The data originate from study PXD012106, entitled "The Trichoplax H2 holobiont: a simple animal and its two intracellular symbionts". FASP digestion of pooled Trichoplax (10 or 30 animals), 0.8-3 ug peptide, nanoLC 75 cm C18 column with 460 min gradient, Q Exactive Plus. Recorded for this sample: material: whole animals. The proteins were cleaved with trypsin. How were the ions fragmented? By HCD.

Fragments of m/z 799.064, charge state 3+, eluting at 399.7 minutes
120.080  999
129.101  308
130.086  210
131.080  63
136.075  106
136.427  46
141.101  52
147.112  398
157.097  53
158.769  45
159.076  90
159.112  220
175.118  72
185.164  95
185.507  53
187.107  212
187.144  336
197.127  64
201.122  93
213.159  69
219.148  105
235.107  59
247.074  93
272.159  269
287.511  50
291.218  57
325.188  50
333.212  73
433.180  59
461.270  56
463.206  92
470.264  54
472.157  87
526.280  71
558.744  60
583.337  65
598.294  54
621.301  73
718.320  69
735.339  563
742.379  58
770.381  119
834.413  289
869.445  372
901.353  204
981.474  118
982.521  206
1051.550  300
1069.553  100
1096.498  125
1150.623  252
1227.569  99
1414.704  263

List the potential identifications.
SAIVFDHVISVMDFVNC[Carbamidomethyl]QSVK [confident]

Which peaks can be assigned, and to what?
120.080	Imm-F
129.101	y1-H2O+
130.086	y1-NH3+
131.080	a2+
147.112	y1+
159.076	b2+
159.112	SV-CO internal
185.164	IV-CO internal
187.107	SV internal
201.122	IS internal
213.159	IV internal
247.074	MD internal
272.159	b3+
333.212	y3+
461.270	y4+
526.280	b10-H2O++
621.301	y5+
718.320	y6-NH3+
735.339	y6+
770.381	b7+
834.413	y7+
869.445	b8+
981.474	y8+
982.521	b9+
1051.550	b10-H2O+
1069.553	b10+
1096.498	y9+
1150.623	b11-H2O+
1414.704	b13+

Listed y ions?
y1, y3, y4, y5, y6, y7, y8 and y9.

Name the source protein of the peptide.
C-CAP/cofactor C-like domain-containing protein (TRIADDRAFT_63338, B3S128, Trichoplax adhaerens), residues 341 to 361.

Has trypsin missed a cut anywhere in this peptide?
No site was missed.